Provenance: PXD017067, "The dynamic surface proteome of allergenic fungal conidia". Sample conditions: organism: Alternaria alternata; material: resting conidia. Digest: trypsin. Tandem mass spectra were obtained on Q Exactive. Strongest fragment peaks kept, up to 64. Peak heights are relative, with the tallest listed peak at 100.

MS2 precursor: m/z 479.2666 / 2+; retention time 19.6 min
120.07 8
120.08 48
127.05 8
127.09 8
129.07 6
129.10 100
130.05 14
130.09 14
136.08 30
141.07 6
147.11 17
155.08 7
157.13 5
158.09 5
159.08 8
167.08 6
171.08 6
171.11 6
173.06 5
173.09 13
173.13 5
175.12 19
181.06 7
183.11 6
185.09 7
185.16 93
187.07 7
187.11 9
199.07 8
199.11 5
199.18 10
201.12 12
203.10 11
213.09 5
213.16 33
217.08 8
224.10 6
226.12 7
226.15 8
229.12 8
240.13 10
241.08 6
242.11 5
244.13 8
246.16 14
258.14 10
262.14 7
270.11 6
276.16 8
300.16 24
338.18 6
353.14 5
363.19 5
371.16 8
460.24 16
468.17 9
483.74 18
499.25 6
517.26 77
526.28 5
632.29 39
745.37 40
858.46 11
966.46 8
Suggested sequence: VLIDGPSEK
P(correct): 99%
Calculated monoisotopic mass: 956.5179 Da
Precursor error: +0.8 ppm
Intensity explained: 52%
Bond coverage: 8 of 8
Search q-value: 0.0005
Measured neutral mass: 956.519 Da
Order not shown by the fragments: none
Fragment matches:
129.10: y(1)-H2O
130.09: y(1)-NH3
147.11: y(1)
185.16: a(2)
213.16: b(2)
224.10: int GPS-H2O
242.11: int GPS
258.14: y(2)-H2O
270.11: int DGP
276.16: y(2)
363.19: y(3)
371.16: int GPSE
460.24: y(4)
499.25: y(5)-H2O
517.26: y(5)
632.29: y(6)
745.37: y(7)
858.46: y(8)